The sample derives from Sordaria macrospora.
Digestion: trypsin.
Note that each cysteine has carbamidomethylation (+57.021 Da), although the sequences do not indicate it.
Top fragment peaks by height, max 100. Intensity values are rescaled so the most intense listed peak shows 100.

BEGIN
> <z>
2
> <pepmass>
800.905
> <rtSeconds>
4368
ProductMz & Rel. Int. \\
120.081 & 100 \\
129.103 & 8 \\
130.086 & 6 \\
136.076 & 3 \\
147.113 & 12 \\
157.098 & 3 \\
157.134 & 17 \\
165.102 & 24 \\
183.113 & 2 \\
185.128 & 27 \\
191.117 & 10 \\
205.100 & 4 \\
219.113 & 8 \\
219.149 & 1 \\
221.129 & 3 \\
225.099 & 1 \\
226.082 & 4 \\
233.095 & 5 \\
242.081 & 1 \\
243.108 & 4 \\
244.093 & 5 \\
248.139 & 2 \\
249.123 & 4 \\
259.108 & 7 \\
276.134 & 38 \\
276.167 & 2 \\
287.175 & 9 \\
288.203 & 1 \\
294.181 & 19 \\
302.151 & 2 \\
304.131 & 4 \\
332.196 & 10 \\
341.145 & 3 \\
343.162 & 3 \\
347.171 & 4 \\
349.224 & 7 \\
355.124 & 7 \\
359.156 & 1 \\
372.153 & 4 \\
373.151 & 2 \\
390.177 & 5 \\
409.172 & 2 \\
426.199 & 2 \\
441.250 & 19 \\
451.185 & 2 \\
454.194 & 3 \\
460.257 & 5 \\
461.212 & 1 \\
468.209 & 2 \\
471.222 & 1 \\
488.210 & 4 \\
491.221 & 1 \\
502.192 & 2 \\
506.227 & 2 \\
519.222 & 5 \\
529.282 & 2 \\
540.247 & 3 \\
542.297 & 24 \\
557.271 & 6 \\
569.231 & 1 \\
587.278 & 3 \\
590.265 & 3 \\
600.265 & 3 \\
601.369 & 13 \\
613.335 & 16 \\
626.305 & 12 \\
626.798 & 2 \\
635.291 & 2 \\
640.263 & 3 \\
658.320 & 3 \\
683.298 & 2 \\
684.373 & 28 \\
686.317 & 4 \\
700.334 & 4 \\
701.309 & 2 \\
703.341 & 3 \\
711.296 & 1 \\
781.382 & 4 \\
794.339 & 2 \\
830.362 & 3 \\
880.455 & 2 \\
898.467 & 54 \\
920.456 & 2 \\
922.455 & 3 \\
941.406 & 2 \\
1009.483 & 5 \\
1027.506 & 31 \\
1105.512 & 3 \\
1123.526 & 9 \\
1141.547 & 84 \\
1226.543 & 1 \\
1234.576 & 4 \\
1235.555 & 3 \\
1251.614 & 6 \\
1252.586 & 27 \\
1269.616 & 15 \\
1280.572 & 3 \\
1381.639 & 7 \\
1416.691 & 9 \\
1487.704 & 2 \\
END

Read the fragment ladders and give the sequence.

Charge 2+ and m/z 800.905 put the neutral mass of the precursor at 1599.795 Da.

Beginning at water plus a proton (19.018), read the y ions from the C-terminus:
y1 147.113: +128.095 = K
y2 294.181: +147.068 = F
y3 441.250: +147.069 = F
y4 542.297: +101.047 = T
y5 613.335: +71.038 = A
y6 684.373: +71.038 = A
y8 898.467: +214.094 = a gap consistent with D + V
y9 1027.506: +129.039 = E
y10 1141.547: +114.041 = N
y11 1269.616: +128.069 = Q
y12 1416.691: +147.075 = F
Taking the last y ion from MH+ leaves 184.11 = a gap consistent with A + L/I

b-ion ladder, read starting at the N-terminus, from a single proton (1.007):
b2 185.128: +184.121 = a gap consistent with A + L/I
b3 332.196: +147.068 = F
b4 460.257: +128.061 = Q
b6 703.341: +243.084 = a gap consistent with D + Q, or E + N, or G + W

Result: {184.121}FQNE{214.094}AATFFK, incomplete where a mass is shown.

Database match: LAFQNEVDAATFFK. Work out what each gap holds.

- LA: calculated 184.121, observed 184.121
- VD: calculated 214.095, observed 214.094
Its calculated mass is 1599.793 Da, and the precursor gives 1599.795.

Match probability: 99%
Peak assignments: 120.081 imm(F); 129.103 y1-H2O; 130.086 y1-NH3; 147.113 y1; 157.134 a2; 185.128 b2; 191.117 int. AF-CO; 219.113 int. AF; 221.129 int. TF-CO; 226.082 int. NE-H2O; 243.108 int. QN; 244.093 int. NE; 248.139 int. FQ-CO; 249.123 int. TF; 276.134 int. FQ; 294.181 y2; 332.196 b3; 343.162 int. NEV; 347.171 int. AFQ; 359.156 int. DAAT; 372.153 int. QNE; 390.177 int. FQN; 441.250 y3; 460.257 b4; 461.212 int. AFQN; 471.222 int. QNEV; 519.222 int. FQNE; 542.297 y4; 557.271 b5-NH3; 613.335 y5; 626.305 y11-H2O 2+; 626.798 y11-NH3 2+; 684.373 y6; 686.317 b6-NH3; 700.334 y12-NH3 2+; 703.341 b6; 781.382 y7-H2O; 880.455 y8-H2O; 898.467 y8; 1027.506 y9; 1141.547 y10; 1252.586 y11-NH3; 1269.616 y11; 1416.691 y12; 1487.704 y13